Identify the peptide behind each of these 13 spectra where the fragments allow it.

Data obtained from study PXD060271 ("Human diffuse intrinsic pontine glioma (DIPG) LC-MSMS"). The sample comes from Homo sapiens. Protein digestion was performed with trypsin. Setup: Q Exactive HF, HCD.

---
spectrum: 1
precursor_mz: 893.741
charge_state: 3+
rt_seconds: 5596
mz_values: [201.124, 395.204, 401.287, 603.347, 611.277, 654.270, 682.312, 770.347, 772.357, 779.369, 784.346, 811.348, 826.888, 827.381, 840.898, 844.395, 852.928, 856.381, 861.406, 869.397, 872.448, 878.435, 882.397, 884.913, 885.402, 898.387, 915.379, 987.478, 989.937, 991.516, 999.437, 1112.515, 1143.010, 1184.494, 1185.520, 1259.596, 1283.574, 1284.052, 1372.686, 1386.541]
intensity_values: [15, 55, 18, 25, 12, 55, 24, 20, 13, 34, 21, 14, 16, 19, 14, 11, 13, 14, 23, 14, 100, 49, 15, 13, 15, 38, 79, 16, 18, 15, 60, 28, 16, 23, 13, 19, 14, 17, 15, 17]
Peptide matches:
* LSEEEILENPDLFLTSEATDYGR with a potassium ion in place of a proton (+37.956 Da); the site is not settled	fairly confident
Source protein: Reticulocalbin-2 (RCN2, Q14257); Residues: 283-305
Annotation: y3 = 395.204 | y5 = 611.277 | y6 = 682.312 | y7 = 811.348 | y8 = 898.387 | y9 = 999.437 | y10 = 1112.515 | y11 = 1259.596 | y12 = 1372.686 | y17²⁺ = 989.937 | y22²⁺ = 1283.574 | b2 = 201.124 | y15-H2O²⁺ = 840.898

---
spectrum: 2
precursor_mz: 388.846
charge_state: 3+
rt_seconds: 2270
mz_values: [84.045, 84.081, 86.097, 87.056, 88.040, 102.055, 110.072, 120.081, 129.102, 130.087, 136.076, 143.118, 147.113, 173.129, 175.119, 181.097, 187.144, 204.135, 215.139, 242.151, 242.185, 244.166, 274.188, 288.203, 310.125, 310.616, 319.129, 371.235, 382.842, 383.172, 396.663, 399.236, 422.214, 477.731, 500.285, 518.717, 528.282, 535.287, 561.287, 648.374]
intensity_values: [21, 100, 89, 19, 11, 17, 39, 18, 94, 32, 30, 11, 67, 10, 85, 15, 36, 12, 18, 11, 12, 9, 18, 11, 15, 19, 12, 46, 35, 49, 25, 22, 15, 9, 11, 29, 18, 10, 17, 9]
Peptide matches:
* RLEEPEEPK, carrying a calcium ion in place of two protons (+37.947 Da) at an undetermined site	fairly confident
Source protein: Eukaryotic translation initiation factor 3 subunit J (EIF3J, O75822); Residues: 98-106
Annotation: y1 = 147.113 | y2 = 244.166 | y5²⁺ = 319.129 | b3 = 399.236 | b4 = 528.282 | b6²⁺ = 396.663 | y1-H2O = 129.102 | y1-NH3 = 130.087 | y5-H2O²⁺ = 310.125 | y5-NH3²⁺ = 310.616 | a4 = 500.285 | precursor-H2O³⁺ = 382.842 | precursor-NH3³⁺ = 383.172 | immonium E-H2O = 84.045 | immonium K-NH3 = 84.081 | immonium L/I = 86.097 | immonium E = 102.055

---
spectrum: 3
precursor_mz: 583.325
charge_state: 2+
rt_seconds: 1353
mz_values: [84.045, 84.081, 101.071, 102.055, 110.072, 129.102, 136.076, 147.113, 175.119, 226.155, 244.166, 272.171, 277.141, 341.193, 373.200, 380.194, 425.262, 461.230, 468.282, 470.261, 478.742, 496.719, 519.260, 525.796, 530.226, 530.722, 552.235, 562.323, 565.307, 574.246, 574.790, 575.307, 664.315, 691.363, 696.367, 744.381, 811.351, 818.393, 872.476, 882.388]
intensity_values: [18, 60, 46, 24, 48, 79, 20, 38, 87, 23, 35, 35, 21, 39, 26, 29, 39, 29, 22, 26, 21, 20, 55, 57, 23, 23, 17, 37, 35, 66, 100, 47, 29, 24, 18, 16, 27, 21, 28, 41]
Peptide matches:
* KPKDPEPPEK isolated at M+1	tentative
Annotation: y1 = 147.113 | y4 = 470.261 | y6 = 696.367 | b2 = 226.155 | y1-H2O = 129.102 | y8-H2O²⁺ = 461.230 | immonium E-H2O = 84.045 | immonium K-NH3 = 84.081 | immonium E = 102.055

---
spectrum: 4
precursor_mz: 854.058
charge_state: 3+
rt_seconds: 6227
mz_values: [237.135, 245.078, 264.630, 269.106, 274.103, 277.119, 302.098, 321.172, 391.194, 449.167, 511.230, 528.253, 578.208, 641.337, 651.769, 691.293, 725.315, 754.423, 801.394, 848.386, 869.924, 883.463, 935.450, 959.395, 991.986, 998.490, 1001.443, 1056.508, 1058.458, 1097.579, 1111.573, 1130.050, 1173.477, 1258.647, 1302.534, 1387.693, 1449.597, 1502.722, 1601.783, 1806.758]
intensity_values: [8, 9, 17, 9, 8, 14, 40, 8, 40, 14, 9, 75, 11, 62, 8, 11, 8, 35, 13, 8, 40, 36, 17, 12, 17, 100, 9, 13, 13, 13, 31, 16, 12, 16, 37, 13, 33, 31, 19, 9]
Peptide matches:
* N[+0.9840]GEFELMHVDEFIDELLHSER	fairly confident
Source protein: Pre-mRNA-splicing factor 38A (PRPF38A, Q8NAV1); Residues: 136-156; Stretches of unproven order: N1-E3, S19-R21
Annotation: y3 = 391.194 | y4 = 528.253 | y4²⁺ = 264.630 | y5 = 641.337 | y5²⁺ = 321.172 | y6 = 754.423 | y7 = 883.463 | y8 = 998.490 | y9 = 1111.573 | y10 = 1258.647 | y11 = 1387.693 | y12 = 1502.722 | y13 = 1601.783 | y13²⁺ = 801.394 | y14²⁺ = 869.924 | y15²⁺ = 935.450 | y16²⁺ = 991.986 | y17²⁺ = 1056.508 | y18²⁺ = 1130.050 | b3 = 302.098 | b4 = 449.167 | b5 = 578.208 | b6 = 691.293 | b8 = 959.395 | b9 = 1058.458 | b11 = 1302.534 | b11²⁺ = 651.769 | b12 = 1449.597 | b15 = 1806.758 | y4-NH3 = 511.230 | a3 = 274.103 | precursor-NH3³⁺ = 848.386 | int. HV = 237.135 | int. DE = 245.078 | int. MH = 269.106 | int. EF = 277.119

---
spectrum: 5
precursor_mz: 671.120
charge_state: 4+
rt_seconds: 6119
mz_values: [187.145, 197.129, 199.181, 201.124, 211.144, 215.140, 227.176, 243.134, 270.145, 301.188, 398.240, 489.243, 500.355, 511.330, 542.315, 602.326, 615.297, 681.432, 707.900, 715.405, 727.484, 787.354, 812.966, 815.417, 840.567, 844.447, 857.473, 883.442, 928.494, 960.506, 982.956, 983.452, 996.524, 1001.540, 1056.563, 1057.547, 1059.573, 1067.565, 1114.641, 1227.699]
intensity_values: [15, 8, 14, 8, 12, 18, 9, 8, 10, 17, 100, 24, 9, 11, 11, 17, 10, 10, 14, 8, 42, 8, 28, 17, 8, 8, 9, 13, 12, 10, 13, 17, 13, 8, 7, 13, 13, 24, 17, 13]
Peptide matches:
* LTEVKDELEPLLELVEQGIIPPGK with a sodium ion in place of a proton (+21.982 Da); the site is not settled	tentative
Annotation: y3 = 301.188 | y4 = 398.240 | y5 = 511.330 | y7 = 681.432 | y9 = 960.506 | y10 = 1059.573 | y13²⁺ = 707.900 | y15²⁺ = 812.966 | b2 = 215.140 | b7 = 815.417 | b8 = 928.494 | b9 = 1057.547 | b2-H2O = 197.129 | a2 = 187.145 | int. LL-CO = 199.181 | int. PL = 211.144 | int. LL = 227.176 | int. EL = 243.134

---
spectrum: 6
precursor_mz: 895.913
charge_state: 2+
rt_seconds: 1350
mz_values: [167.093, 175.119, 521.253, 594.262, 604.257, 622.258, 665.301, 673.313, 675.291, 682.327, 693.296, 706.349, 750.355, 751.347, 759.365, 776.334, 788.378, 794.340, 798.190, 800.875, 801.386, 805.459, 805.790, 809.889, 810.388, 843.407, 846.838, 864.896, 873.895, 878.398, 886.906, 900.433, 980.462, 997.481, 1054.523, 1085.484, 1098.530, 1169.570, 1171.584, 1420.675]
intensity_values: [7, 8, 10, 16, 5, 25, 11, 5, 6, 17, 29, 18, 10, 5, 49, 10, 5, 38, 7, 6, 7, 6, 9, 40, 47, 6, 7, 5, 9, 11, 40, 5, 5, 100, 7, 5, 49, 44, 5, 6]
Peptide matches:
* GDTPGH[+57.0215]ATPGHGGATSSAR	leaning
Annotation: y1 = 175.119 | y8 = 706.349 | y9 = 843.407 | y10 = 900.433 | y11 = 997.481 | y12 = 1098.530 | y13 = 1169.570 | y14²⁺ = 682.327 | y15 = 1420.675 | y16²⁺ = 759.365 | y17²⁺ = 809.889 | b6 = 622.258 | b7 = 693.296 | b8 = 794.340 | b11 = 1085.484 | y11-NH3 = 980.462 | y16-H2O²⁺ = 750.355 | b7-H2O = 675.291 | b8-H2O = 776.334 | a6 = 594.262 | a7 = 665.301 | precursor-H2O²⁺ = 886.906 | y17²⁺ isotope = 810.388

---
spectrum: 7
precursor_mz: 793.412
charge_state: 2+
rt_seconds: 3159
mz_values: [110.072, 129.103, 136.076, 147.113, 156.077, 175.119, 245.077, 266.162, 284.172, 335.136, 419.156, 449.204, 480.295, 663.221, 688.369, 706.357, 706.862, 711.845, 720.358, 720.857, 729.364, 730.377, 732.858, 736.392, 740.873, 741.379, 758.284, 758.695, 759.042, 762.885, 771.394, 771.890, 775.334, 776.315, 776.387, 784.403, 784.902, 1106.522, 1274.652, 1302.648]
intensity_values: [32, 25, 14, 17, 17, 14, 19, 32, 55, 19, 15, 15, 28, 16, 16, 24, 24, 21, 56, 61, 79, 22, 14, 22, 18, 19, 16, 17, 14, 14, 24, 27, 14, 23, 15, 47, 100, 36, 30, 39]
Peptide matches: none found

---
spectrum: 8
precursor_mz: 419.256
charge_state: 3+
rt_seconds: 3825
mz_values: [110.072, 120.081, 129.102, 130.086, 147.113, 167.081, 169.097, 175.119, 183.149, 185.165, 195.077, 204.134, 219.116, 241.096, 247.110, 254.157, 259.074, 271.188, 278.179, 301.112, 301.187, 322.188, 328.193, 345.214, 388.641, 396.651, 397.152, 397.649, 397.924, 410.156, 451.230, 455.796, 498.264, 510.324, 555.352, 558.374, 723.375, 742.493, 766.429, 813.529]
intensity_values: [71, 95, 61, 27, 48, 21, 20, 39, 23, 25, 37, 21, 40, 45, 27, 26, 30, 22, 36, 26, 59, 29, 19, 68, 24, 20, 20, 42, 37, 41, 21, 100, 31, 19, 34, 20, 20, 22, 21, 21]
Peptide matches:
* M[+15.9949]VVPAALK[+57.0215]VVR	leaning
Annotation: y1 = 175.119 | y4 = 558.374 | y6 = 742.493 | y7 = 813.529 | y8²⁺ = 455.796 | b2 = 247.110 | a2 = 219.116 | precursor-CH4SO³⁺ = 397.924

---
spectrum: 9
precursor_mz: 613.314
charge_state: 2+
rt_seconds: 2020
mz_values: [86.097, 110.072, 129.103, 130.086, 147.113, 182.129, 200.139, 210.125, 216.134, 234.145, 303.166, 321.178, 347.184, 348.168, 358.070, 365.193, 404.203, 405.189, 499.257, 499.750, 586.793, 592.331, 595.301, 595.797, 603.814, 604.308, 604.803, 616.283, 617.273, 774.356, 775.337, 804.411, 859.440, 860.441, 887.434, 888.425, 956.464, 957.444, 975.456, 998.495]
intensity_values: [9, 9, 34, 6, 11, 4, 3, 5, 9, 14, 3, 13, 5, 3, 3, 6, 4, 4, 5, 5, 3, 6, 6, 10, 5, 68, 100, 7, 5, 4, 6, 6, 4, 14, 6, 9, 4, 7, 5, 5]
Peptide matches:
* QVH[+57.0215]PDTGISSK	tentative
* QVHPD[+57.0215]TGISSK	doubtful
The fragments leave the site open.
Annotation (top candidate): y1 = 147.113 | y2 = 234.145 | y3 = 321.178 | y6 = 592.331 | y8 = 804.411 | y9 = 998.495 | y9²⁺ = 499.750 | y1-H2O = 129.103 | y1-NH3 = 130.086 | y2-H2O = 216.134 | y3-H2O = 303.166 | b2-H2O = 210.125 | b3-H2O = 404.203 | b3-NH3 = 405.189 | b5-H2O = 616.283 | b5-NH3 = 617.273 | b7-H2O = 774.356 | b7-NH3 = 775.337 | b8-H2O = 887.434 | b8-NH3 = 888.425 | b9-NH3 = 975.456 | a2 = 200.139 | precursor-H2O²⁺ = 604.308 | precursor-NH3²⁺ = 604.803 | immonium L/I = 86.097 | immonium H = 110.072

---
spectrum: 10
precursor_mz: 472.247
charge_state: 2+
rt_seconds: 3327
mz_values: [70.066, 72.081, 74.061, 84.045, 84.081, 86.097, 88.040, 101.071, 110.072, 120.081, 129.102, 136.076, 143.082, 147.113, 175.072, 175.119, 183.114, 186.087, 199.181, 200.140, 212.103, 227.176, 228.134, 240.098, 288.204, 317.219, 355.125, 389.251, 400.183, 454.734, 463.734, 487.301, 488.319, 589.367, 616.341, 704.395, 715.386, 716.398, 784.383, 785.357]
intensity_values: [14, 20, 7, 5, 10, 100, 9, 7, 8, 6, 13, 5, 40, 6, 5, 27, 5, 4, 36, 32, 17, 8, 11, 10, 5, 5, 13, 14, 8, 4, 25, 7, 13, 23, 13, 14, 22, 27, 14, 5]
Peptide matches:
* EAGN[-17.0265]TVTLR	leaning
Annotation: y1 = 175.119 | y2 = 288.204 | y3 = 389.251 | y4 = 488.319 | y5 = 589.367 | b4 = 355.125 | b3-H2O = 240.098 | precursor-NH3²⁺ = 463.734 | immonium V = 72.081 | immonium T = 74.061 | immonium E-H2O = 84.045 | immonium L/I = 86.097

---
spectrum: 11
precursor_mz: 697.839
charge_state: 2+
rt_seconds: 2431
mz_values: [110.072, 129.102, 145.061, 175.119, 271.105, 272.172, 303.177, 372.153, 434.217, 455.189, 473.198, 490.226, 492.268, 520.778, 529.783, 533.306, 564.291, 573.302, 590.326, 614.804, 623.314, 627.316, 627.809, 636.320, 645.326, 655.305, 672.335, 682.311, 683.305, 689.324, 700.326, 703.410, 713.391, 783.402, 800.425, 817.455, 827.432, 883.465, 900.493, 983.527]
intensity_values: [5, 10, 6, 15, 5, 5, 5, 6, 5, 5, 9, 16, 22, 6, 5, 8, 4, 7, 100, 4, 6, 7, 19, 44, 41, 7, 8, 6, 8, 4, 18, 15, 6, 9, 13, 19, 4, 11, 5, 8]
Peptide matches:
* SGSGTM[+57.0215]NLGGSLTR	doubtful
* [+57.0215]-SGSGTMNLGGSLTR	doubtful
The fragments leave the site open.
Annotation (top candidate): y1 = 175.119 | y5 = 533.306 | y6 = 590.326 | y7 = 703.410 | y8 = 817.455 | b2 = 145.061 | y6-NH3 = 573.302 | y8-NH3 = 800.425 | b4-H2O = 271.105 | b5-H2O = 372.153 | precursor-NH3²⁺ = 689.324

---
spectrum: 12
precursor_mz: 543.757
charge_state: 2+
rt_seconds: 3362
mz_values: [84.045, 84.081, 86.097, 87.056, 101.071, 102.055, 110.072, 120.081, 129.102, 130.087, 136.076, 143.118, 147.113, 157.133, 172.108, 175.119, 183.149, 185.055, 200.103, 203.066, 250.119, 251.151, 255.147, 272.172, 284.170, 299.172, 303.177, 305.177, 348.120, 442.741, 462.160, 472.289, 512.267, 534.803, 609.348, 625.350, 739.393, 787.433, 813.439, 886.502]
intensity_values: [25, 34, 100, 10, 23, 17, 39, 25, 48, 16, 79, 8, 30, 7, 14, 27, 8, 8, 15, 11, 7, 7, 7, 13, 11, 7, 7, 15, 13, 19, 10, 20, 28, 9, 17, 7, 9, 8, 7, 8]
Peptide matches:
* SN[-17.0265]YNLPMHK	leaning
Annotation: y1 = 147.113 | y2 = 284.170 | y4 = 512.267 | y5 = 625.350 | y6 = 739.393 | b2 = 185.055 | b3 = 348.120 | b4 = 462.160 | y1-H2O = 129.102 | y1-NH3 = 130.087 | immonium K-NH3 = 84.081 | immonium L/I = 86.097 | immonium N = 87.056 | immonium H = 110.072 | immonium Y = 136.076

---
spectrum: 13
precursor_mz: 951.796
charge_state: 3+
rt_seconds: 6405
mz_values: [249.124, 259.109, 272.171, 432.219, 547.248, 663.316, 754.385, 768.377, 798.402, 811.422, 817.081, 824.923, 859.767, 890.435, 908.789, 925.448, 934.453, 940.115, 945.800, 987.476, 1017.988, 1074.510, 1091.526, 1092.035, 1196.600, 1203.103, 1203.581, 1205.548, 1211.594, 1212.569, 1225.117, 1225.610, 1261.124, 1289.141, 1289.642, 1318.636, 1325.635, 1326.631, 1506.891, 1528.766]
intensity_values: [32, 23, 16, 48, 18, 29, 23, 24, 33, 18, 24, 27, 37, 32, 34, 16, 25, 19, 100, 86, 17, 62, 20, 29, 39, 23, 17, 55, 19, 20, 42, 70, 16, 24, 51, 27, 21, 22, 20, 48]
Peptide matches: unidentified